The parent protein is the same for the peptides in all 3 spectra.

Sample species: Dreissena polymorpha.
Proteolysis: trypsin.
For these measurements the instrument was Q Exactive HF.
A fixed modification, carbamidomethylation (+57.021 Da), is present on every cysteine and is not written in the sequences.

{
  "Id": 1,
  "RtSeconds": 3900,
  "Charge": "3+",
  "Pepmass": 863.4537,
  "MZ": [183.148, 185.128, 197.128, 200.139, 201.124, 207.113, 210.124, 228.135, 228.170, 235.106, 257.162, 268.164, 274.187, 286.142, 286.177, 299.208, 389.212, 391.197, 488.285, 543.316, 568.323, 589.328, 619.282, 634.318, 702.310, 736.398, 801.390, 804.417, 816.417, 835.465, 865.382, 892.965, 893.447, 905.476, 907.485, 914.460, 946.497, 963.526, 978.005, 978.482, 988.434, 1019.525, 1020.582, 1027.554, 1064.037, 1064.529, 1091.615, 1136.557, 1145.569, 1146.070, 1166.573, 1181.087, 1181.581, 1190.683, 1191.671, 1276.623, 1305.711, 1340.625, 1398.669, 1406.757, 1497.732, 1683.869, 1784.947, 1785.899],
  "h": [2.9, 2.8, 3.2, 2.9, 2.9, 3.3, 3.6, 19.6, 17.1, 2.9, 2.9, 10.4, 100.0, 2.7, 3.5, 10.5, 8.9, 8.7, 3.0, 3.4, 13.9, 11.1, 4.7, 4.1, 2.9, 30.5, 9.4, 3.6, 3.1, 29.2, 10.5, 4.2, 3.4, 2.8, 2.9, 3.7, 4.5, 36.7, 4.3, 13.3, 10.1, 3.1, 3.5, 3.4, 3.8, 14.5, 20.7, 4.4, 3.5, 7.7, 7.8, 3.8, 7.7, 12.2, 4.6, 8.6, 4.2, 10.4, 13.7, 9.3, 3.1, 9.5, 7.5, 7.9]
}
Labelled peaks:
* 274.187 = y2
* 963.526 = y8
* 736.398 = y6
* 835.465 = y7
* 1091.615 = y9
* 228.135 = internal-QV
* 228.170 = b2
* 1398.669 = b14
* 1190.683 = y10
* 589.328 = y5
* 299.208 = b3
* 1683.869 = y15
* 1406.757 = y12
* 389.212 = y3
* 1146.070 = y21(2+) M+1
* 1181.581 = y22(2+) M+1
* 1784.947 = y16
* 946.497 = y8-NH3
* 1136.557 = y21-H2O(2+)
* 978.005 = y18(2+)
* 1305.711 = y11
* 892.965 = y16(2+)
* 634.318 = b6
* 1181.087 = y22(2+)
* 1064.037 = y20(2+)
* 804.417 = b8
* 1145.569 = y21(2+)
* 207.113 = internal-AY-CO
* 1019.525 = b11
* 1497.732 = b15
* 488.285 = y4
* 200.139 = internal-KA
* 257.162 = y2-NH3
* 201.124 = internal-TV
* 235.106 = internal-AY
* 905.476 = b9
Assignment: VKAYGDGLTGGYTDVKQVFTVDVR
How sure: secure, 99%

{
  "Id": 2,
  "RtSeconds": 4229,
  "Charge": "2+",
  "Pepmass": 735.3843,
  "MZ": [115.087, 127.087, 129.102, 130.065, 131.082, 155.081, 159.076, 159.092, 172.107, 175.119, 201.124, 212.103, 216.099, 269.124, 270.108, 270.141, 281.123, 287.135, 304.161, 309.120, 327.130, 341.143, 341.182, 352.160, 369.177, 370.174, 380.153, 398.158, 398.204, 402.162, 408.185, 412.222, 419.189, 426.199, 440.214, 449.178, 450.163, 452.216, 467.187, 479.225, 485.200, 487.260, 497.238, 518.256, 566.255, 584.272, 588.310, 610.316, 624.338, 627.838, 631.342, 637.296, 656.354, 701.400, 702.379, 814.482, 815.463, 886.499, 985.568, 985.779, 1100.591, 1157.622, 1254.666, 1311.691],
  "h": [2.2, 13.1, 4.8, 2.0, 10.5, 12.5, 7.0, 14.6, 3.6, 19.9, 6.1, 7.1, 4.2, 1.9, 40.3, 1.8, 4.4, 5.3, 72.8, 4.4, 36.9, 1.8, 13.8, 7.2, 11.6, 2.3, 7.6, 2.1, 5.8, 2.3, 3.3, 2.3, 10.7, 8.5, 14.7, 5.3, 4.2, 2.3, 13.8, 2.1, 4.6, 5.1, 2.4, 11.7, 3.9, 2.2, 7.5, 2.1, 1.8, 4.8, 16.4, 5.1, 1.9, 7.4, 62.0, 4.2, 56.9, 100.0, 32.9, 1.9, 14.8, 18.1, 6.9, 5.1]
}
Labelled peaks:
* 886.499 = y8
* 304.161 = y2
* 702.379 = y6
* 815.463 = y7
* 270.108 = internal-PGD
* 327.130 = internal-GPGD
* 985.568 = y9
* 175.119 = y1
* 1157.622 = y11
* 631.342 = y5
* 1100.591 = y10
* 440.214 = internal-PGDVA
* 467.187 = b6-H2O
* 127.087 = internal-GP-CO
* 155.081 = internal-GP
* 518.256 = y4
* 369.177 = internal-PGDV
* 419.189 = y3
* 131.082 = a2
* 352.160 = b5-H2O
* 212.103 = internal-GPG
* 159.076 = b2
* 1254.666 = y12
* 287.135 = y2-NH3
* 1311.691 = y13
* 637.296 = b8-H2O
* 627.838 = y12(2+)
* 485.200 = b6
* 216.099 = b3
* 566.255 = b7-H2O
* 370.174 = b5
* 402.162 = y3-NH3
* 584.272 = b7
* 656.354 = y13(2+)
Assignment: SAGPGDVAIALVDER
How sure: secure, 99%

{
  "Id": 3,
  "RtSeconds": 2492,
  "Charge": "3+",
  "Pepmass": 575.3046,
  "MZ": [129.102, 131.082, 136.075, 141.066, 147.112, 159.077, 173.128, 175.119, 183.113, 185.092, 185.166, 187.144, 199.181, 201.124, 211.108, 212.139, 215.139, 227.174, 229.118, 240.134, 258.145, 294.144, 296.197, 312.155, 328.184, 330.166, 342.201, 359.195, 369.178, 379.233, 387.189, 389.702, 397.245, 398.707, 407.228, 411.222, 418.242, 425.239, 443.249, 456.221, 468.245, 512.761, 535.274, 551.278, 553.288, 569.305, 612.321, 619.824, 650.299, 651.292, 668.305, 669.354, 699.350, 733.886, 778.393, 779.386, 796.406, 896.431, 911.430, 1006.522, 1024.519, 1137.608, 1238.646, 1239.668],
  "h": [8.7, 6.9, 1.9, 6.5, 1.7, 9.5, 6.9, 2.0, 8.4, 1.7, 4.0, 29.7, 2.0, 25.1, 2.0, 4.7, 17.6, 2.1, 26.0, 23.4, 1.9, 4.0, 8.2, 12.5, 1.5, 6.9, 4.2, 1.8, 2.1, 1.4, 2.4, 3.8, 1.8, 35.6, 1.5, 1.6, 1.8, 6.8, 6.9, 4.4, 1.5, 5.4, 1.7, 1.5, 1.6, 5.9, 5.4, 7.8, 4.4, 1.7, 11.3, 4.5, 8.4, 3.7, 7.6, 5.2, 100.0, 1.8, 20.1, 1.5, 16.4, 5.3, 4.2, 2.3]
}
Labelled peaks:
* 796.406 = y7
* 398.707 = y7(2+)
* 187.144 = internal-TI-CO
* 229.118 = internal-VE
* 201.124 = internal-TV
* 240.134 = b3-H2O
* 911.430 = y8
* 215.139 = internal-TI
* 1024.519 = y9
* 312.155 = internal-TVE-H2O
* 159.077 = b2
* 129.102 = y1-H2O
* 183.113 = internal-TV-H2O
* 699.350 = y6
* 619.824 = y11(2+)
* 778.393 = y7-H2O
* 330.166 = internal-TVE
* 443.249 = internal-EVTI
* 131.082 = a2
* 173.128 = internal-TV-CO
* 141.066 = b2-H2O
* 569.305 = y10(2+)
* 612.321 = y5
* 512.761 = y9(2+)
* 1137.608 = y10
* 779.386 = y7-NH3
* 669.354 = y12(2+)
* 650.299 = internal-PSGHRD
* 456.221 = y8(2+)
* 342.201 = internal-ILD
* 1238.646 = y11
* 389.702 = y7-H2O(2+)
* 733.886 = y13(2+)
* 387.189 = b4
* 369.178 = b4-H2O
* 227.174 = internal-IL
* 199.181 = internal-IL-CO
* 211.108 = internal-VE-H2O
* 258.145 = b3
* 418.242 = y3
* 359.195 = a4
* 535.274 = internal-PSGHR
* 147.112 = y1
* 185.092 = internal-PS
* 328.184 = internal-VEV
* 468.245 = b5-H2O
Assignment: GTVEVTILDPSGHRDK
How sure: secure, 99%

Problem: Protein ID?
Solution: Uncharacterized protein (DPMN_118122, A0A9D4JN80).